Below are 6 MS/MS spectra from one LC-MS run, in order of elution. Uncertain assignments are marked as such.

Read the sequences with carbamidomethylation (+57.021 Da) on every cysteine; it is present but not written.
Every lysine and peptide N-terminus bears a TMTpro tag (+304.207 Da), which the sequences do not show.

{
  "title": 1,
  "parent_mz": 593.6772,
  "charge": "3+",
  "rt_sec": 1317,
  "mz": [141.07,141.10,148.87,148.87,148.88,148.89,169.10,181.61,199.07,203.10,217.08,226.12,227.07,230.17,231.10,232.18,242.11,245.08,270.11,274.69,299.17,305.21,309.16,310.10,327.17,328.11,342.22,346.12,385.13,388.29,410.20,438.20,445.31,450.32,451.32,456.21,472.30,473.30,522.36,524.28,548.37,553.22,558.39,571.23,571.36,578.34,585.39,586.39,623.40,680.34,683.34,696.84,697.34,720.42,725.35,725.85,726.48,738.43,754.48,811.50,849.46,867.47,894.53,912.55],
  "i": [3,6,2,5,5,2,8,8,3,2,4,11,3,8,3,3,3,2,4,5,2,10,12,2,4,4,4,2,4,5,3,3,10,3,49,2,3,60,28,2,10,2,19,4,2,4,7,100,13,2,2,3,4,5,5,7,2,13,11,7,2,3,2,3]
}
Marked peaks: 451.32 y(1) +K; 522.36 y(2) +A; 623.40 y(3) +T; 738.43 y(4) +D; 867.47 y(5) +E; 473.30 b(2) +PA; 586.39 b(3) +L; 754.48 b(5) +PA; 811.50 b(6) +G; 912.55 b(7) +T; 720.42 y(4)-H2O; 849.46 y(5)-H2O; 894.53 b(7)-H2O; 445.31 a(2); 558.39 a(3); 726.48 a(5); 141.10 int. PA-CO; 169.10 int. PA; 199.07 int. DT-H2O; 203.10 int. TE-CO; 217.08 int. DT; 226.12 int. PAG; 227.07 int. ED-H2O; 231.10 int. TE; 245.08 int. ED; 327.17 int. PAGT; 328.11 int. TED-H2O; 346.12 int. TED; 456.21 int. PAGTE; 571.23 int. PAGTED; 305.21 intact tag
Peptide candidates:
#1 PALPAGTEDTAK - very strong, 99%
Theoretical neutral mass: 1778.0071 Da; Precursor error: +1.5 ppm

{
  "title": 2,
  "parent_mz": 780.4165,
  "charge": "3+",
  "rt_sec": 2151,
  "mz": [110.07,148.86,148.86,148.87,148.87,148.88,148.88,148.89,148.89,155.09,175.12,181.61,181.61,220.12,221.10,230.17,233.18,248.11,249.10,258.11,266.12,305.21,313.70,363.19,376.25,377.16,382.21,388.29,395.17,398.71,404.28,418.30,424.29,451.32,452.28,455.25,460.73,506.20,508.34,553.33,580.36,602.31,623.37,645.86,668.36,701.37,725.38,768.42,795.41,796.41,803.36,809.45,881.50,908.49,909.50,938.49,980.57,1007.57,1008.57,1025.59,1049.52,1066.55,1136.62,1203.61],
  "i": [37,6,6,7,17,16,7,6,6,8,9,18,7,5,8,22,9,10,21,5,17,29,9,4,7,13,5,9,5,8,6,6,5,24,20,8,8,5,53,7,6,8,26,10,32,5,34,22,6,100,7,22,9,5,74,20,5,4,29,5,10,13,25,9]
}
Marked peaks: 451.32 y(1) +K; 508.34 y(2) +G; 623.37 y(3) +D; 809.45 y(4) +W; 938.49 y(5) +E; 1066.55 y(6) +Q; 1203.61 y(7) +H; 602.31 y(7)^2; 452.28 b(1) +F; 553.33 b(2) +T; 668.36 b(3) +D; 725.38 b(4) +G; 796.41 b(5) +A; 909.50 b(6) +L; 1008.57 b(7) +V; 1136.62 b(8) +Q; 701.37 b(10)^2 +HQ; 1049.52 y(6)-NH3; 424.29 a(1); 768.42 a(5); 881.50 a(6); 980.57 a(7); 258.11 int. QE; 266.12 int. QH; 377.16 int. HQE-H2O; 395.17 int. HQE; 110.07 imm(H); 305.21 intact tag
Peptide candidates:
#1 FTDGALVQHQEWDGK - very strong, 99%
Theoretical neutral mass: 2338.2203 Da; Precursor error: +3.2 ppm; Termini: one end was not made by the enzyme

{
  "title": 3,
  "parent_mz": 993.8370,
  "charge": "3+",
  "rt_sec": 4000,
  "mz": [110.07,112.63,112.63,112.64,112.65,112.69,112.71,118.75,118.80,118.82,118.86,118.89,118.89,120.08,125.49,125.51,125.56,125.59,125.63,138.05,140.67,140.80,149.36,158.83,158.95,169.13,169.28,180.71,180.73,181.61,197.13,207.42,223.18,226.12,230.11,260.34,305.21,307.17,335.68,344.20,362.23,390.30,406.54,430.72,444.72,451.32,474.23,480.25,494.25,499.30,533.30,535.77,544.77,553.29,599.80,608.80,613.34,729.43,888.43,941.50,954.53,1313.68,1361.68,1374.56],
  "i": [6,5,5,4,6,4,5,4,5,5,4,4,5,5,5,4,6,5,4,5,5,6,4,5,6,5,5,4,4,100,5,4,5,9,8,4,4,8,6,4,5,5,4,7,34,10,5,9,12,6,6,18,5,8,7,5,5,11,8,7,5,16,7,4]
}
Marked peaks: 533.30 y(5); 362.23 b(1) +G; 499.30 b(2) +H; 613.34 b(3) +N; 307.17 b(3)^2; 335.68 b(4)^2 +G; 888.43 b(5) +W(diox); 444.72 b(5)^2; 494.25 b(6)^2 +V; 544.77 b(7)^2 +T; 608.80 b(8)^2 +Q; 729.43 y(7)-CH4SO; 941.50 y(9)-CH4SO; 1313.68 y(12)-CH4SO; 535.77 b(7)-H2O^2; 599.80 b(8)-H2O^2; 110.07 imm(H); 120.08 imm(F); 305.21 intact tag
Peptide candidates:
#1 GHNGW(diox)VTQIATTPQFPDM(ox)ILSASR - weak, 40%

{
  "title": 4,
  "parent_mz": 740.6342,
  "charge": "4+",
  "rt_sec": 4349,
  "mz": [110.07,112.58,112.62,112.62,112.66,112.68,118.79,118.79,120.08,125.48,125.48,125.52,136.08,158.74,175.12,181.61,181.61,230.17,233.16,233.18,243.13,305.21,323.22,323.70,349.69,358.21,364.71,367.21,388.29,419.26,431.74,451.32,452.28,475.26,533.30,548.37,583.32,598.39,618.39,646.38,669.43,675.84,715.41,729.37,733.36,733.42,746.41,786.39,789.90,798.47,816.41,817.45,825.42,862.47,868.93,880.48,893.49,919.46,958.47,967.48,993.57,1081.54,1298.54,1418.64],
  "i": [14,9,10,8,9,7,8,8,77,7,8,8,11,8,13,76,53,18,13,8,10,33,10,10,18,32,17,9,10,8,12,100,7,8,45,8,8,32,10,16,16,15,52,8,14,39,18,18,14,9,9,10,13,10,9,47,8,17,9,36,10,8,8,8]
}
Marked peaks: 451.32 y(1) +K; 598.39 y(2) +F; 669.43 y(3) +A; 798.47 y(4) +E; 733.36 y(10)^2; 789.90 y(11)^2 +L; 825.42 y(12)^2 +A; 868.93 y(13)^2 +S; 919.46 y(14)^2 +T; 419.26 b(1) +N; 533.30 b(2) +N; 646.38 b(3) +L; 733.42 b(4) +S; 880.48 b(5) +F; 993.57 b(6) +I; 816.41 y(12)-H2O^2; 715.41 b(4)-H2O; 862.47 b(5)-H2O; 618.39 a(3); 243.13 int. IE; 120.08 imm(F); 305.21 intact tag
Peptide candidates:
#1 NNLSFIETSALDSTNVEEAFK and a sodium ion in place of a proton (+21.982 Da), position not fixed by the fragments - strong, 90%

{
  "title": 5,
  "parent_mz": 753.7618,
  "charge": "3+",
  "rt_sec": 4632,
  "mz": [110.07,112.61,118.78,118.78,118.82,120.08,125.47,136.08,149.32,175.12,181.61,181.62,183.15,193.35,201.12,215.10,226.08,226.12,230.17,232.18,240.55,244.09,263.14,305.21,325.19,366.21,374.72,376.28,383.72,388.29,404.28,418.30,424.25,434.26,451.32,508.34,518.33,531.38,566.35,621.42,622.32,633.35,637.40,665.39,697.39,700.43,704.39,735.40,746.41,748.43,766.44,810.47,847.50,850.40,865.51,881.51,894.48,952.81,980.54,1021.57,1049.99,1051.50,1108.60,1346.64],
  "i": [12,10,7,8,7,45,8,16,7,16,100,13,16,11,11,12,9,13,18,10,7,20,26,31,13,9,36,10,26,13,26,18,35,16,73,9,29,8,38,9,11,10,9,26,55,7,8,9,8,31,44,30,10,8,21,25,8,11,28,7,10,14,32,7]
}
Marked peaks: 451.32 y(1) +K; 566.35 y(2) +D; 697.39 y(3) +M; 810.47 y(4) +I; 881.51 y(5) +A; 404.28 b(1) +V; 518.33 b(2) +N; 665.39 b(3) +F; 766.44 b(4) +T; 865.51 b(5) +V; 980.54 b(6) +D; 1108.60 b(7) +Q; 748.43 b(4)-H2O; 847.50 b(5)-H2O; 376.28 a(1); 637.40 a(3); 201.12 int. TV; 215.10 int. VD; 244.09 int. DQ; 120.08 imm(F); 305.21 intact tag
Peptide candidates:
#1 VNFTVDQIRAIMDK via the M+1 peak - moderate, 65%
#2 VNFTVDQ(deam)IRAIMDK - very weak, 20%
Deamidation and a 13C precursor both add about 1 Da.

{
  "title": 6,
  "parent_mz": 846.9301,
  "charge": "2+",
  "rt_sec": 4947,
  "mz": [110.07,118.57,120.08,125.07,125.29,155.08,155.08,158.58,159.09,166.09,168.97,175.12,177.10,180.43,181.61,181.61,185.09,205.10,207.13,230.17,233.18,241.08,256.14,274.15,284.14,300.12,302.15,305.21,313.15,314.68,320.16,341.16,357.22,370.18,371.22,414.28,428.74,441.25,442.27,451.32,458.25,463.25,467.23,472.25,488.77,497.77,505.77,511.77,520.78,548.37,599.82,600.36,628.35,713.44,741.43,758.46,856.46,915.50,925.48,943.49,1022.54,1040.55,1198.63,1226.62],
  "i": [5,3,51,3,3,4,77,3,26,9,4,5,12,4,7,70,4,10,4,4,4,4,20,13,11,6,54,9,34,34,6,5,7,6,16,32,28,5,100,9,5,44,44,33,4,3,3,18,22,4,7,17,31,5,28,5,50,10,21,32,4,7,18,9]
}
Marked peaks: 166.09 y(1) +F; 313.15 y(2) +F; 370.18 y(3) +G; 467.23 y(4) +P; 442.27 b(1) +H; 628.35 b(2) +W; 741.43 b(3) +L; 856.46 b(4) +D; 943.49 b(5) +S; 472.25 b(5)^2; 1040.55 b(6) +P; 520.78 b(6)^2; 1226.62 b(7) +W; 925.48 b(5)-H2O; 463.25 b(5)-H2O^2; 1022.54 b(6)-H2O; 511.77 b(6)-H2O^2; 414.28 a(1); 600.36 a(2); 713.44 a(3); 915.50 a(5); 1198.63 a(7); 155.08 int. PG; 177.10 int. GF-CO; 185.09 int. SP; 205.10 int. GF; 256.14 int. PW-CO; 284.14 int. PW; 300.12 int. DSP; 302.15 int. PGF; 341.16 int. WPG; 110.07 imm(H); 120.08 imm(F); 159.09 imm(W); 305.21 intact tag
Peptide candidates:
#1 HWLDSPWPGFF - very strong, 99%
Theoretical neutral mass: 1691.8421 Da; Precursor error: +2.1 ppm; Termini: one end was not made by the enzyme

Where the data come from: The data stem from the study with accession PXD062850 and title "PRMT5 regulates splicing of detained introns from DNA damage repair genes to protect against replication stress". Species: Homo sapiens. Sample conditions: material: Merkel cell carcinoma cells. Digested with trypsin. Setup: Orbitrap Eclipse, HCD.